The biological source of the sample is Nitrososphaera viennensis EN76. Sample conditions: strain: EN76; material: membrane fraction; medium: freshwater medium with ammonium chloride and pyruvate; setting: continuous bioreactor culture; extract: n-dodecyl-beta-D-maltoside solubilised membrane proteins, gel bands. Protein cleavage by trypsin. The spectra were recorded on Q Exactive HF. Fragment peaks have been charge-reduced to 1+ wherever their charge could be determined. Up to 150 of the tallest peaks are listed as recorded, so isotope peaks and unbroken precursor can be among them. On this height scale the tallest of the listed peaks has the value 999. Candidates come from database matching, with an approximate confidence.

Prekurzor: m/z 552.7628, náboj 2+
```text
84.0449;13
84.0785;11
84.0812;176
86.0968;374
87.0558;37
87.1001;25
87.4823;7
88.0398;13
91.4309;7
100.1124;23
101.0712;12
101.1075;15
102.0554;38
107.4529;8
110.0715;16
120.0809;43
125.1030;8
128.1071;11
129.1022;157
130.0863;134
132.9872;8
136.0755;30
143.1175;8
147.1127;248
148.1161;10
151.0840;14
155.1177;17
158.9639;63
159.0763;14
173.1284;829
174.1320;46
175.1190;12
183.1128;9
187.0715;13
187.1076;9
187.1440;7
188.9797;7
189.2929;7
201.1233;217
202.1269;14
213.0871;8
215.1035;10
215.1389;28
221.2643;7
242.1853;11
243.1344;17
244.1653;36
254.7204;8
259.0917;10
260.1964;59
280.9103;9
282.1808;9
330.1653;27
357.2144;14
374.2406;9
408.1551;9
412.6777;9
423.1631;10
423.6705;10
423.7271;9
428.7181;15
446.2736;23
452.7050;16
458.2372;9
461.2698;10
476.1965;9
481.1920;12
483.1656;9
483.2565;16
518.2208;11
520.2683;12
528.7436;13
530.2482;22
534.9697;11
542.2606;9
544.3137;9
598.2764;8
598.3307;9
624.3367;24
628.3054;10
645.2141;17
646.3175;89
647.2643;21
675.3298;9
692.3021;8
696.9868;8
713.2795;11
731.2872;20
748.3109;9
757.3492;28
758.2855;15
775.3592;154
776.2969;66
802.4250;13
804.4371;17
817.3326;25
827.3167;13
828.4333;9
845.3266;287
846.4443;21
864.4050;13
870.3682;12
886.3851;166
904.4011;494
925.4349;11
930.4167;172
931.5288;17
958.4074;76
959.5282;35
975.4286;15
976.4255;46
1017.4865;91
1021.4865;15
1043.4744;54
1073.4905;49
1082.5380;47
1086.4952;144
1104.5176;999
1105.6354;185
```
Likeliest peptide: SLEEYSNLK, carrying a sodium ion in place of a proton (+21.982 Da) at an undetermined site, high
Protein match: A-type ATP synthase subunit I (atpI, A0A060HN12); Protein's organism: Nitrososphaera viennensis
Peak assignments:
1104.52 → prec
173.13 → a2
904.40 → y7
86.10 → imm. L/I
845.33 → b7
147.11 → y1
201.12 → b2
84.08 → imm. K-NH3
930.42 → a8
886.39 → y7-H2O
129.10 → y1-H2O
775.36 → y6
130.09 → y1-NH3
1017.49 → y8
958.41 → b8
260.20 → y2
174.13 → a2 M+1
102.06 → imm. E
87.06 → imm. N
136.08 → imm. Y
215.14 → int. LE-CO
757.35 → y6-H2O
330.17 → b3
817.33 → a7
87.10 → imm. L/I M+1
624.34 → y5
731.29 → b6
243.13 → int. LE
452.71 → y7++
101.11 → imm. K
202.13 → b2 M+1
357.21 → y3-NH3
84.04 → imm. E-H2O
827.32 → b7-H2O
481.19 → b4
713.28 → b6-H2O
242.19 → y2-H2O
461.27 → y4
148.12 → y1 M+1
374.24 → y3
183.11 → b2-H2O